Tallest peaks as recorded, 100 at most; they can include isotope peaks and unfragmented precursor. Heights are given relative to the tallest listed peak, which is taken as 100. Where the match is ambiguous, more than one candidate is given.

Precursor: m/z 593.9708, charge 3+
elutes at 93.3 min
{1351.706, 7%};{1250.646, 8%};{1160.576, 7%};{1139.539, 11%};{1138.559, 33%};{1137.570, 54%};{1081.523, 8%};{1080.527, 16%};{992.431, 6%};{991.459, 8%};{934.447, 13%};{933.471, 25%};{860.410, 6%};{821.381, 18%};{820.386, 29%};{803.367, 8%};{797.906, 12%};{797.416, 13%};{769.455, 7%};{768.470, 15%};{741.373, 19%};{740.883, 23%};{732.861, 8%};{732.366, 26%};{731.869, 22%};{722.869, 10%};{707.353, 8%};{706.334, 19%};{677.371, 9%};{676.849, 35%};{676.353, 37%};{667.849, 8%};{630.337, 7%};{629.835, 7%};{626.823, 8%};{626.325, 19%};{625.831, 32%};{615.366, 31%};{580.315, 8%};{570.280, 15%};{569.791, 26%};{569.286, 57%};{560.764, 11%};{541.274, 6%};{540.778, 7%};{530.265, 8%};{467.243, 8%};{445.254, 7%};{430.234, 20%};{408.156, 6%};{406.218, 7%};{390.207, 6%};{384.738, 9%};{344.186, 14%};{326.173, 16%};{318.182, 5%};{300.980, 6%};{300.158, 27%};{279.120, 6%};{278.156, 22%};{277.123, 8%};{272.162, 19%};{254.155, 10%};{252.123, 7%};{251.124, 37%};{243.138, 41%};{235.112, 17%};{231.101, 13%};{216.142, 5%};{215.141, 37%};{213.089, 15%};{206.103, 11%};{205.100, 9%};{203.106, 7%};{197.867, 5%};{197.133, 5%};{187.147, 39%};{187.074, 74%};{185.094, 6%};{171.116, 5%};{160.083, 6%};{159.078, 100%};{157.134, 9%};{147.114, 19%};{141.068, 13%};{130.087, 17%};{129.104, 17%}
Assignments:
129.10: y1-18
130.09: y1-17
147.11: y1
159.08: a2
160.08: a2+i
171.12: internal LG
187.07: b2
187.15: internal TL-28
197.13: internal TL-18
203.11: internal ET-28
205.10: internal GF
213.09: internal ET-18
215.14: internal TL
231.10: internal ET
243.14: internal LE
272.16: a3
278.16: y2
300.16: b3
318.18: internal LGF
326.17: internal LET-18
344.19: internal LET
406.22: y3
467.24: y7(2+)
540.78: y8(2+)
560.76: y9-17(2+)
569.29: y4
625.83: y10(2+)
667.85: y11-17(2+)
676.35: y11(2+)
676.85: y11(2+)+i
706.33: y5
731.87: y12-18(2+)
732.37: y12-17(2+)
740.88: y12(2+)
797.42: y13(2+)
803.37: y6-17
820.39: y6
933.47: y7
1080.53: y8
1081.52: y8+i
1137.57: y9
1250.65: y10
1351.71: y11
Proposed sequence: DALETLGFLNHYQMK, probability 99%
Mods: none
Theoretical neutral mass: 1778.8662 Da
Share of listed intensity explained: 65%
Species: Homo sapiens
Precursor neutral mass: 1778.891 Da
Peptide ends: one end was not made by the enzyme
Residues whose order the peaks leave open: D1-A2

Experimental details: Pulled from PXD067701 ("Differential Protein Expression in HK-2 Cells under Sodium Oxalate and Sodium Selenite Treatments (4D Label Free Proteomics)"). The sample is from Homo sapiens. Conditions of this sample: strain: HK-2; material: cells. The digesting enzyme was trypsin. Fragmentation: HCD; instrument: Q Exactive.